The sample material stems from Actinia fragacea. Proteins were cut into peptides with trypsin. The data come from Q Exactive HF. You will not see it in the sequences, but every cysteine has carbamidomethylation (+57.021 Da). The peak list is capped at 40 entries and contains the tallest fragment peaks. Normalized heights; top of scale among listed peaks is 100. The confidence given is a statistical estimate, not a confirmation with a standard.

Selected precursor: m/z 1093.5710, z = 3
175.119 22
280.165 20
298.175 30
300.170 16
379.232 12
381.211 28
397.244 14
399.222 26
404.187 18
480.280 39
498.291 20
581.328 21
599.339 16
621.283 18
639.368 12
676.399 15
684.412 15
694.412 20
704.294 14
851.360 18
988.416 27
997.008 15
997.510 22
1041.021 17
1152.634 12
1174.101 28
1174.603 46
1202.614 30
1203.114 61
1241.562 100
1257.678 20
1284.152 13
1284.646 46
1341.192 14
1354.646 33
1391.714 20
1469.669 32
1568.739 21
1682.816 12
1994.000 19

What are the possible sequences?
1. TPVTVTLYGPGLSPLTLVDLPGVHFANDNDR, 0.99

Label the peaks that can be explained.
y1 (175.119) | y3 (404.187) | y6 (704.294) | y7 (851.360) | y8 (988.416) | y11 (1241.562) | y11^2+ (621.283) | y12 (1354.646) | y13 (1469.669) | y14 (1568.739) | y18^2+ (997.008) | y22^2+ (1174.101) | y23^2+ (1202.614) | y24^2+ (1284.152) | b3 (298.175) | b4 (399.222) | b5 (498.291) | b6 (599.339) | b3-H2O (280.165) | b4-H2O (381.211) | b5-H2O (480.280) | b6-H2O (581.328) | b7-H2O (694.412) | int(PVTV) (397.244) | int(PLTLVD) (639.368) | y18^2+ isotope (997.510) | y22^2+ isotope (1174.603) | y23^2+ isotope (1203.114)

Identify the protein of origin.
Dynamin-related protein DNM1-like (LOC116298052, A0A6P8I472, Actinia tenebrosa), residues 145 to 175.

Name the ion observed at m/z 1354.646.
What appears at m/z 1354.646 is y12, namely the last 12 residues (LPGVHFANDNDR), charge 1+.

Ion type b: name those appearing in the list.
b3, b4, b5 and b6.

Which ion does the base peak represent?
Ion: y11. m/z: 1241.562. Corresponds to the last 11 residues (PGVHFANDNDR), charge 1+.